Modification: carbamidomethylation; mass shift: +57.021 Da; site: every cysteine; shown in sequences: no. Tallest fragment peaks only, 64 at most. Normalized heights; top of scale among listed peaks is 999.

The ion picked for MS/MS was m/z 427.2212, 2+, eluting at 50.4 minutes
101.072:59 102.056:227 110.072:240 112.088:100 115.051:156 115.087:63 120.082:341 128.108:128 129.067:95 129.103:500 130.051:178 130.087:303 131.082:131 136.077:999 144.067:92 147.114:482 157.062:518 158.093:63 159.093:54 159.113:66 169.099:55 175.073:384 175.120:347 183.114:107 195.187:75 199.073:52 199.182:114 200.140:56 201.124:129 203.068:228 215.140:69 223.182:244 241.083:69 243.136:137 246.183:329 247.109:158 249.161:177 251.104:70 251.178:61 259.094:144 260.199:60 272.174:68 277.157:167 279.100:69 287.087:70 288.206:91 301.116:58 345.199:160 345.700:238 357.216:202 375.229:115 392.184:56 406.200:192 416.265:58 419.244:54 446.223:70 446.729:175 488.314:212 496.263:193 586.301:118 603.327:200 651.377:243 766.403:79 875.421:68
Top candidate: SDYLEVK [very strong]
PTMs: none; Calculated monoisotopic mass: 852.4229 Da; Mass error: +5.8 ppm; Explained intensity: 42%; Backbone bonds with an ion: 6 of 6; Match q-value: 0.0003; Order taken from the database: none
Fragment assignments:
101.072 59 ?
102.056 227 immonium E
110.072 240 ?
112.088 100 ?
115.051 156 ?
115.087 63 ?
120.082 341 ?
128.108 128 ?
129.067 95 ?
129.103 500 y1-H2O
130.051 178 ?
130.087 303 y1-NH3
131.082 131 ?
136.077 999 immonium Y
144.067 92 ?
147.114 482 y1
157.062 518 ?
158.093 63 ?
159.093 54 ?
159.113 66 ?
169.099 55 ?
175.073 384 a2
175.120 347 ?
183.114 107 ?
195.187 75 ?
199.073 52 ?
199.182 114 ?
200.140 56 ?
201.124 129 ?
203.068 228 b2
215.140 69 ?
223.182 244 ?
241.083 69 ?
243.136 137 ?
246.183 329 y2
247.109 158 ?
249.161 177 ?
251.104 70 ?
251.178 61 ?
259.094 144 ?
260.199 60 ?
272.174 68 ?
277.157 167 ?
279.100 69 ?
287.087 70 ?
288.206 91 ?
301.116 58 ?
345.199 160 ?
345.700 238 ?
357.216 202 y3-H2O
375.229 115 y3
392.184 56 int DYL
406.200 192 int YLE
416.265 58 ?
419.244 54 ?
446.223 70 ?
446.729 175 ?
488.314 212 y4
496.263 193 ?
586.301 118 ?
603.327 200 ?
651.377 243 y5
766.403 79 y6
875.421 68 ?

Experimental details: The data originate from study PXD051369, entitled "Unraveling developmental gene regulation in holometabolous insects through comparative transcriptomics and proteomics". Sample from Bombyx mori. Sample conditions: material: whole animal; time: egg, freshly laid (white); stage: egg. The proteins underwent trypsin digestion. Instrument: Orbitrap Exploris 480, HCD.